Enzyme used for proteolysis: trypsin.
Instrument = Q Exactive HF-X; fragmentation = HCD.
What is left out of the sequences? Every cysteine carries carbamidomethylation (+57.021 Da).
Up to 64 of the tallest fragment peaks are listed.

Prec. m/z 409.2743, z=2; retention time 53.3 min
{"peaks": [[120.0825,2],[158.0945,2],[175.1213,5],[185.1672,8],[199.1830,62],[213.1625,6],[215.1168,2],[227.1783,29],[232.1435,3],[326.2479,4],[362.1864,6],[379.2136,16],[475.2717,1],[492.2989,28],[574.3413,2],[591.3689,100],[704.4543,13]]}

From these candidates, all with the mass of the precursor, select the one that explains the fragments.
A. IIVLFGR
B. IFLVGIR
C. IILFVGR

IIVLFGR, listed as A.

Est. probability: 99%
Peak assignments: [(120.0825, "F immonium"), (158.0945, "y1-NH3"), (175.1213, "y1"), (185.1672, "internal IV-CO"), (199.1830, "a2"), (213.1625, "internal IV"), (215.1168, "y2-NH3"), (227.1783, "b2"), (232.1435, "y2"), (326.2479, "b3"), (362.1864, "y3-NH3"), (379.2136, "y3"), (475.2717, "y4-NH3"), (492.2989, "y4"), (574.3413, "y5-NH3"), (591.3689, "y5"), (704.4543, "y6")]